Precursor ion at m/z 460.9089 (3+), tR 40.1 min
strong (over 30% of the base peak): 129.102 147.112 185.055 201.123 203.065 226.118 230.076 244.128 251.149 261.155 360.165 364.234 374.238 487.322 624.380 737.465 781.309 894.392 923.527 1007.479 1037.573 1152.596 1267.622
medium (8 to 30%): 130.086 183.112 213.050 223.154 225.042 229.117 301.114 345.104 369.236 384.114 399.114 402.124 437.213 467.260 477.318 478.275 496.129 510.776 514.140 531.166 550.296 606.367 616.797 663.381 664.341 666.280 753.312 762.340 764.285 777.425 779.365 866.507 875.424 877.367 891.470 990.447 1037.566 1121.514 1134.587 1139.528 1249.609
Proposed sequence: IDDNGELHLLNK
Chance of being right: 99%
PTMs: none
Molecular formula: C59H97N17O21
Theoretical neutral mass: 1379.7045 Da
Precursor mass error: +0.3 ppm
Intensity explained: 71%
Bonds covered: 11 of 11
Source protein: Uncharacterized protein SAV1921 (SAV1921, Q99SW6)
Assigned peaks:
y1: 147.112
y2: 261.155
y3: 374.238
y4: 487.322
y5: 624.380
y6: 737.465
y6++: 369.236
y7: 866.507
y8: 923.527
y9: 1037.573
y10: 1152.596
y11: 1267.622
b2: 229.117
b8: 894.392
b9: 1007.479
y1-H2O: 129.102
y1-NH3: 130.086
y2-NH3: 244.128
y9-NH3++: 510.776
y10-H2O: 1134.587
y11-H2O: 1249.609
b8-NH3: 877.367
b9-NH3: 990.447
a2: 201.123
LH-CO internal: 223.154
DN internal: 230.076
LH internal: 251.149
NGE internal: 301.114
DDN internal: 345.104
LHL internal: 364.234
DDNG internal: 402.124
GELH internal: 437.213
LHLL internal: 477.318
HLLN internal: 478.275

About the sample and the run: Biological source: Staphylococcus aureus. The proteins underwent trypsin digestion. Measured on Q Exactive.